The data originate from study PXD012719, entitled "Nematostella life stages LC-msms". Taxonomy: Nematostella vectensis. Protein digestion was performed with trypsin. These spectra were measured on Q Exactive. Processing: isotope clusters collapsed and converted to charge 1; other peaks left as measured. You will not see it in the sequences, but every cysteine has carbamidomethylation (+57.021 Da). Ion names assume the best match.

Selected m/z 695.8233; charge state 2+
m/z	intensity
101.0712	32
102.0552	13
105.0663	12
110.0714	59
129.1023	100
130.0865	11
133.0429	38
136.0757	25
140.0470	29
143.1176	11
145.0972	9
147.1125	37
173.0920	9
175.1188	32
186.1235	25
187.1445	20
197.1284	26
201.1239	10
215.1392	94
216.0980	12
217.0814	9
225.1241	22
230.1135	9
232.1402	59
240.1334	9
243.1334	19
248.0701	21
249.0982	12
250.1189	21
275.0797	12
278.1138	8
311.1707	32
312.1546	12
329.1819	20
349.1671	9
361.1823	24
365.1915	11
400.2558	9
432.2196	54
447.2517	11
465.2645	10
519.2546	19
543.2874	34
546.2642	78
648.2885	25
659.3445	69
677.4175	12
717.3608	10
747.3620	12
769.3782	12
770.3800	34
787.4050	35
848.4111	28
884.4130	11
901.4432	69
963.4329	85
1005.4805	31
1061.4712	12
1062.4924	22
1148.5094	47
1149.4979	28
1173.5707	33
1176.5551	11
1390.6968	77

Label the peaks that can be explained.
215.1392 is a2 | 546.2642 is y5 | 659.3445 is y6 | 901.4432 is y8 | 232.1402 is y2 | 432.2196 is y4 | 1148.5094 is y10 | 133.0429 is Imm-C(cam) | 787.4050 is y7 | 770.3800 is y7-NH3 | 101.0712 is Imm-Q | 175.1188 is y1 | 361.1823 is y3 | 225.1241 is b2-H2O | 243.1334 is b2 | 102.0552 is a1 | 312.1546 is b3-H2O | 1061.4712 is y9 | 884.4130 is y8-NH3

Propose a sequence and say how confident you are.
ELSCNQLNAEGR
Confidence: 99%
Also possible: none close

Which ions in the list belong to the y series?
y1, y2, y3, y4, y5, y6, y7, y8, y9 and y10.

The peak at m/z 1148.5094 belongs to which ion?
Peak at m/z 1148.5094, assigned y10: the last 10 residues (SCNQLNAEGR), charge 1+.